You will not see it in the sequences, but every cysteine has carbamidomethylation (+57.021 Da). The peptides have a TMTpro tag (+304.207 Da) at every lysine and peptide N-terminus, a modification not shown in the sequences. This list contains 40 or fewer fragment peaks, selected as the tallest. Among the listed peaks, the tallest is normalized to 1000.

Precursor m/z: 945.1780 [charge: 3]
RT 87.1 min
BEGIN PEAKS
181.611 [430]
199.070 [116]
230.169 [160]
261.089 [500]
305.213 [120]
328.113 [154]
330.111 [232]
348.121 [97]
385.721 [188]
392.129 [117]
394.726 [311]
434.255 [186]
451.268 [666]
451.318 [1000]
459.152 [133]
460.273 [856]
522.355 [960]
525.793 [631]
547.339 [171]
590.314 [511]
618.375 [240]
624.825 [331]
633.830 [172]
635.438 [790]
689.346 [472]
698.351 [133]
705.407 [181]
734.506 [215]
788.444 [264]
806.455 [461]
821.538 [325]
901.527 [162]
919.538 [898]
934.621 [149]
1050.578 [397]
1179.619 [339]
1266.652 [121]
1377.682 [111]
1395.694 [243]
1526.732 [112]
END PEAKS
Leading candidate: EIASTLMESEMMEILSVLAK, 99%
PTMs: only the fixed ones
Elemental formula: C111[13C]14H215N23[15N]4O39S3
Theoretical neutral mass: 2832.5184 Da
Precursor error: -2.2 ppm
Intensity explained: 61%
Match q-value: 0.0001
Species: Homo sapiens
Interpreted peaks: int. ME = 261.089; intact tag = 305.213; int. MES-H2O = 330.111; int. MES = 348.121; int. EMM = 392.129; b1 = 434.255; y1 = 451.318; y2 = 522.355; b2 = 547.339; b3 = 618.375; y3 = 635.438; b4 = 705.407; y4 = 734.506; b5-H2O = 788.444; b5 = 806.455; y5 = 821.538; b6-H2O = 901.527; b6 = 919.538; y6 = 934.621; b7 = 1050.578; b8 = 1179.619; b9 = 1266.652; b10-H2O = 1377.682; b10 = 1395.694; b11 = 1526.732

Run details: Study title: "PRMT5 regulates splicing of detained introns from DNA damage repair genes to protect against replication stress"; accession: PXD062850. This sample is of Homo sapiens origin. The study asks why Merkel cell carcinoma cells are sensitive to PRMT5 inhibition. Cells were treated with a PRMT5 inhibitor for 4, 8 or 12 days and profiled by multiplexed TMT proteomics, alongside CRISPR screening and transcriptome analysis of detained intron splicing. Proteins were proteolysed with trypsin. Mass spectrometer Orbitrap Eclipse, fragmentation HCD.